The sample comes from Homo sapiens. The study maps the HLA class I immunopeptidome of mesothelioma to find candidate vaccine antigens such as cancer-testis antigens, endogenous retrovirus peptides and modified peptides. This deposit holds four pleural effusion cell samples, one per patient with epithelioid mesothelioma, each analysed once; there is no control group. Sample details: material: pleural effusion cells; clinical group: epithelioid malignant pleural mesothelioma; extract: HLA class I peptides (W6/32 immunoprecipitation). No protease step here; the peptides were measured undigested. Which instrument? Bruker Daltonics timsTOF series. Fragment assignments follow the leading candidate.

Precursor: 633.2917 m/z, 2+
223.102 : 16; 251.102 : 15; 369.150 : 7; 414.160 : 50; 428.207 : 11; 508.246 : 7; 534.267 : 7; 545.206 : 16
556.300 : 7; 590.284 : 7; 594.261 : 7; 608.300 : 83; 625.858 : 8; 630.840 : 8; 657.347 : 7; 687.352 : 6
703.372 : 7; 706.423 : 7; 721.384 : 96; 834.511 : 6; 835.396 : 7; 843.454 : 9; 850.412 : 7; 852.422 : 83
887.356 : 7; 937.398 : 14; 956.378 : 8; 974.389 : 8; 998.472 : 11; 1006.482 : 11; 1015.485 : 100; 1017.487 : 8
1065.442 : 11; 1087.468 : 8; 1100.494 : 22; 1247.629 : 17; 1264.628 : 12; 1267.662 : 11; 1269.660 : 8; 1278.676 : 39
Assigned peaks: {"y5": 608.30, "y6 +I": 721.38, "y7 +M": 852.42, "y8 +Y": 1015.49, "y8++": 508.25, "b2 +SY": 251.10, "b3 +Y": 414.16, "b4 +M": 545.21, "b9": 1100.49, "y5-H2O": 590.28, "y6-H2O": 703.37, "y7-NH3": 835.40, "int. IGEQ": 428.21}
Interpretation: SYYMIGEQKF
Conf.: near certain, 99%
Next best: none
Mods: none; Chemical formula: C59H84N12O17S; Calculated monoisotopic mass: 1264.5798 Da; From protein: Nicotinamide N-methyltransferase (NNMT, P40261); Measured neutral mass: 1264.569 Da